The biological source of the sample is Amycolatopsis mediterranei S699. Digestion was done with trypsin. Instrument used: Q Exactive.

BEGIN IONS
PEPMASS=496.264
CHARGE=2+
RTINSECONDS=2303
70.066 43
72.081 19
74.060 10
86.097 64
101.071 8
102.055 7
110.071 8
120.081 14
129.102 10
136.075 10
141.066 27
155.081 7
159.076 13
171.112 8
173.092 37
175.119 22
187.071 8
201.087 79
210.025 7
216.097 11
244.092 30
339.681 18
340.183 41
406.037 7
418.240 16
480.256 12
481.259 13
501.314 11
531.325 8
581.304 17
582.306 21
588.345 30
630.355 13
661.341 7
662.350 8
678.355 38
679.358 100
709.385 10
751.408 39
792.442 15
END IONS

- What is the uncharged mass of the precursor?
  Neutral mass: 990.513 Da; formula: (m/z − 1.00728) × 2.

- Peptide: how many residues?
  9 residues long.

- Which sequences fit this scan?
  AELPTAYAR
How sure: 99%

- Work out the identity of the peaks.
  y1+ (175.119), y4+ (480.256), y5+ (581.304), y6+ (678.355), y6++ (339.681), b2+ (201.087), a2+ (173.092), imm(P) (70.066), imm(T) (74.060), imm(L/I) (86.097), imm(E) (102.055), imm(Y) (136.075)